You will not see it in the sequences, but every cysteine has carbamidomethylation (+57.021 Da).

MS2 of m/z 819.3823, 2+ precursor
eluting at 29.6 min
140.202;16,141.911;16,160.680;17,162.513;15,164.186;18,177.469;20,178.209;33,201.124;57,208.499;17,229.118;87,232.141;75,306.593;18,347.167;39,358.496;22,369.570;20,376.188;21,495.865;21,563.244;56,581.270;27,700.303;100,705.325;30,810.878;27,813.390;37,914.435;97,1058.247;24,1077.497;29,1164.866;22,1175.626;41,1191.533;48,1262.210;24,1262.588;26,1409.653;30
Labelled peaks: {"y6": 700.303, "y8": 914.435, "b2": 229.118, "y2": 232.141, "a2": 201.124, "y5": 563.244, "y10": 1191.533, "y3": 347.167, "y7": 813.390, "y12": 1409.653, "y12++": 705.325, "y9": 1077.497, "prec-NH3++": 810.878, "y11": 1262.588, "b3": 376.188}
Best candidate: VEFANYTLHSEN[Deamidated]GR
Probability: 0.99
Modifications: deamidation on N12 | Calculated monoisotopic mass: 1636.7481 Da | Matched intensity: 67% | Bond coverage: 10 of 13 | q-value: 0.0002 | Protein's organism: Flavobacterium johnsoniae

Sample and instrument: Taxonomy: Flavobacterium johnsoniae UW101. Enzymatic digestion was performed using trypsin. These spectra were measured on Orbitrap Fusion Lumos.